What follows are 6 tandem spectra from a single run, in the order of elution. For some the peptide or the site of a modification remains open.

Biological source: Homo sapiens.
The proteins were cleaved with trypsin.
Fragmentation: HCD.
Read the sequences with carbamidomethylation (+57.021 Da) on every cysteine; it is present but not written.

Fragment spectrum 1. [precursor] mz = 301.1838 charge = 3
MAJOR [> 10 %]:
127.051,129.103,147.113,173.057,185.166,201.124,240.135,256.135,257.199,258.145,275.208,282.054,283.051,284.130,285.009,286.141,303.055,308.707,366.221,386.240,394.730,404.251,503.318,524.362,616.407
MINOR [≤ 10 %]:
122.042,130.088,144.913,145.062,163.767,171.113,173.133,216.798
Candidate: LGDLVEKK (confidence 0.99)
Modified residues: none | Species: Homo sapiens
Marked peaks:
| m/z | ion |
|---|---|
| 129.103 | y1-H2O |
| 130.088 | y1-NH3 |
| 145.062 | internal GD-CO |
| 147.113 | y1 |
| 171.113 | b2 |
| 173.057 | internal GD |
| 257.199 | y2-H2O |
| 258.145 | a3 |
| 275.208 | y2 |
| 286.141 | b3 |
| 308.707 | y5^2+ |
| 366.221 | y6^2+ |
| 386.240 | y3-H2O |
| 394.730 | y7^2+ |
| 404.251 | y3 |
| 503.318 | y4 |
| 616.407 | y5 |

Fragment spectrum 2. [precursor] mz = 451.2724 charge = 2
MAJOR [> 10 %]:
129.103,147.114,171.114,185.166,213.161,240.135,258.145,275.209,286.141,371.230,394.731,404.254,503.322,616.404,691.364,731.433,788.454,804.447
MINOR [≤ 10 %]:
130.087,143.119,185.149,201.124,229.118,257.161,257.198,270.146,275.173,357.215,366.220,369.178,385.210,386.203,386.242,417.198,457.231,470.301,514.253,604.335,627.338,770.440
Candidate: LGDLVEKK (confidence 0.99)
Modified residues: none | Species: Homo sapiens
Marked peaks:
| m/z | ion |
|---|---|
| 129.103 | y1-H2O |
| 130.087 | y1-NH3 |
| 143.119 | a2 |
| 147.114 | y1 |
| 171.114 | b2 |
| 185.166 | internal LV-CO |
| 201.124 | internal DL-CO |
| 213.161 | internal LV |
| 229.118 | internal DL |
| 257.198 | y2-H2O |
| 258.145 | a3 |
| 275.209 | y2 |
| 286.141 | b3 |
| 357.215 | y6-H2O^2+ |
| 366.220 | y6^2+ |
| 385.210 | internal GDLV |
| 386.242 | y3-H2O |
| 394.731 | y7^2+ |
| 404.254 | y3 |
| 457.231 | internal DLVE |
| 470.301 | internal LVEK |
| 503.322 | y4 |
| 616.404 | y5 |
| 627.338 | b6 |
| 731.433 | y6 |
| 770.440 | y7-H2O |
| 788.454 | y7 |

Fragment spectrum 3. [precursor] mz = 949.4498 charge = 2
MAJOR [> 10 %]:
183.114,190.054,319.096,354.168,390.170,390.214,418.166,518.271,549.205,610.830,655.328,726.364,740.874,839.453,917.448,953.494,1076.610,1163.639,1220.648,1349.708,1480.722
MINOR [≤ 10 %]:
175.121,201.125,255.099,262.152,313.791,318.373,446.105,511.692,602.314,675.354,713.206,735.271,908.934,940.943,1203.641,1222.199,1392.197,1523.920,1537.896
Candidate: [+42.0106]-M[+15.9949]EVMEGPLNLAHQQSR (confidence 0.99)
Modified residues: acetylation on the N-terminus and oxidation on M1 | Species: Homo sapiens
Marked peaks:
| m/z | ion |
|---|---|
| 175.121 | y1 |
| 190.054 | b1 |
| 255.099 | b2-CH4SO |
| 262.152 | y2 |
| 319.096 | b2 |
| 354.168 | b3-CH4SO |
| 390.170 | a3 |
| 390.214 | y3 |
| 418.166 | b3 |
| 518.271 | y4 |
| 549.205 | b4 |
| 602.314 | y11-NH3^2+ |
| 610.830 | y11^2+ |
| 655.328 | y5 |
| 675.354 | y12^2+ |
| 726.364 | y6 |
| 735.271 | b6 |
| 740.874 | y13^2+ |
| 839.453 | y7 |
| 917.448 | precursor-CH4SO^2+ |
| 940.943 | precursor-NH3^2+ |
| 953.494 | y8 |
| 1163.639 | y10 |
| 1203.641 | y11-NH3 |
| 1220.648 | y11 |
| 1349.708 | y12 |
| 1480.722 | y13 |

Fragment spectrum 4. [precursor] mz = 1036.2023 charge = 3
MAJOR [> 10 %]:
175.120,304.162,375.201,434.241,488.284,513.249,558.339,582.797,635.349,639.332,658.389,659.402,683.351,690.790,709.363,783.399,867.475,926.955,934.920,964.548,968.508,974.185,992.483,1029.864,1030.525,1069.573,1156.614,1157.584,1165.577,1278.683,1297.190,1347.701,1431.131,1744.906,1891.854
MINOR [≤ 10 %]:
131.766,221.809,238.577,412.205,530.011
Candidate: WPQTPSPLQELSAQSSVLSTTPPDAPSRK picked at isotope +1 (confidence 0.90)
Modified residues: none | Species: Homo sapiens
Marked peaks:
| m/z | ion |
|---|---|
| 412.205 | b3 |
| 434.241 | y8^2+ |
| 513.249 | b4 |
| 558.339 | y5 |
| 635.349 | y12^2+ |
| 867.475 | y8 |
| 1029.864 | precursor-H2O^3+ |
| 1069.573 | y10 |
| 1156.614 | y11 |
| 1297.190 | y25^2+ |
| 1347.701 | y26^2+ |

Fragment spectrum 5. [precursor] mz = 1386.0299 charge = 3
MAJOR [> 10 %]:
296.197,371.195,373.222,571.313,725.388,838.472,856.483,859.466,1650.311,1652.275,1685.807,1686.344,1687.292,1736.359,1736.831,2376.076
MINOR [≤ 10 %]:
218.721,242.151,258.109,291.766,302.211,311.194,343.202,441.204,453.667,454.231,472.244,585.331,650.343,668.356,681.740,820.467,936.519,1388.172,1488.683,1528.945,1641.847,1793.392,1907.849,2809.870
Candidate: VTIQELTAPLLTTAQAKPGETQEEETNSGEEPFIETPR picked at isotope +1 (confidence 0.60)
Marked peaks:
| m/z | ion |
|---|---|
| 242.151 | internal IQ |
| 258.109 | internal QE |
| 296.197 | b3-H2O |
| 343.202 | internal TIQ |
| 371.195 | internal IQE |
| 373.222 | y3 |
| 472.244 | internal TIQE |
| 571.313 | b5 |
| 838.472 | b8-H2O |
| 856.483 | b8 |
| 859.466 | y7 |
| 936.519 | b9-NH3 |
| 1488.683 | y27^2+ |
| 1650.311 | y30^2+ |
| 1685.807 | y31^2+ |
| 1736.359 | y32^2+ |
| 2376.076 | y21 |

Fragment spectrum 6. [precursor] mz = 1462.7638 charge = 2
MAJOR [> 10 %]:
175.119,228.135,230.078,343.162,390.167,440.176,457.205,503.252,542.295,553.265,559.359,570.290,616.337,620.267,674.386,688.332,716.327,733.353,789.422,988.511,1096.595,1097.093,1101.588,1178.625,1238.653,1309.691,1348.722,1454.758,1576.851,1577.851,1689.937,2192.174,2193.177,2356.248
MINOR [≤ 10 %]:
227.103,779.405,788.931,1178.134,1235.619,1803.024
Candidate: NDINIYPEYILPGIAHLAQDDATIVR (confidence 0.99)
Modified residues: none | Species: Homo sapiens
Marked peaks:
| m/z | ion |
|---|---|
| 175.119 | y1 |
| 227.103 | internal PE |
| 228.135 | internal IN |
| 230.078 | b2 |
| 343.162 | b3 |
| 390.167 | internal YPE |
| 440.176 | b4-NH3 |
| 457.205 | b4 |
| 503.252 | internal IYPE |
| 542.295 | a5 |
| 553.265 | b5-NH3 |
| 559.359 | y5 |
| 570.290 | b5 |
| 616.337 | internal PEYIL |
| 674.386 | y6 |
| 716.327 | b6-NH3 |
| 733.353 | b6 |
| 788.931 | y15^2+ |
| 988.511 | y9 |
| 1096.595 | y20^2+ |
| 1097.093 | y20^2+ isotope |
| 1101.588 | y10 |
| 1178.134 | y21^2+ |
| 1238.653 | y11 |
| 1309.691 | y12 |
| 1576.851 | y15 |
| 1577.851 | y15 isotope |
| 1689.937 | y16 |
| 1803.024 | y17 |
| 2192.174 | y20 |
| 2193.177 | y20 isotope |